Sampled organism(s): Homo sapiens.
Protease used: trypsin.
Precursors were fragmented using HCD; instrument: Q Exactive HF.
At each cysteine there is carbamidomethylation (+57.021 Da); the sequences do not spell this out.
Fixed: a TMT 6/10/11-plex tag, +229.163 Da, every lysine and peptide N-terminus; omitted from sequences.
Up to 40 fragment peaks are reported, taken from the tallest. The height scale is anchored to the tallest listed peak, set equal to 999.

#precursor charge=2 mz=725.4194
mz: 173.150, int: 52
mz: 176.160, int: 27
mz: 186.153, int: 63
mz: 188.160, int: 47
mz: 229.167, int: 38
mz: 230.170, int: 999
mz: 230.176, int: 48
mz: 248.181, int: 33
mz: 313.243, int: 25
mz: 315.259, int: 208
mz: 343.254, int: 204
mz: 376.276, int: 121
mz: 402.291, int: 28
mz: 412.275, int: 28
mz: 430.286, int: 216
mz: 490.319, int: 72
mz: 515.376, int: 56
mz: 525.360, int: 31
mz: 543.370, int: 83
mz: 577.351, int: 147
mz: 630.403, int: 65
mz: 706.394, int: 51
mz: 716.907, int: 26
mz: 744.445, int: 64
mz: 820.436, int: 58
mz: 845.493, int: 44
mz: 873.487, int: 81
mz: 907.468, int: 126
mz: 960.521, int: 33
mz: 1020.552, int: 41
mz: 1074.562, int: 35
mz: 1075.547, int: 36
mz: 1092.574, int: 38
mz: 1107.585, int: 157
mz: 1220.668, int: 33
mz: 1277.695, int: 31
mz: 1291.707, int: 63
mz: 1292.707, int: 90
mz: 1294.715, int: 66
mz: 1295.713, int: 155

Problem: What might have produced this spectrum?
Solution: ISLSNESNK
ID confidence: 0.99
Lower-ranked matches: nothing close

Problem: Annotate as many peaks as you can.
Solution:
230.170: whole tag
430.286: b2
315.259: a1
343.254: b1
1107.585: y8
577.351: y3
907.468: y6
376.276: y1
543.370: b3
873.487: b6
490.319: y2
630.403: b4
744.445: b5
820.436: y5
515.376: a3
706.394: y4
845.493: a6
1020.552: y7
1074.562: b8
960.521: b7
525.360: b3-18
402.291: a2
412.275: b2-18
716.907: prec-17^2+

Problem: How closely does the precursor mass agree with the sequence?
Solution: Compared with the calculated m/z (725.4193), the error amounts to +0.1 ppm.

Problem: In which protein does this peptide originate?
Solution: Glycogen phosphorylase, liver form (PYGL, P06737), residues 835 to 843.

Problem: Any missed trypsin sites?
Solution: Zero missed sites.

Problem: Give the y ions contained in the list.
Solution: y1, y2, y3, y4, y5, y6, y7 and y8.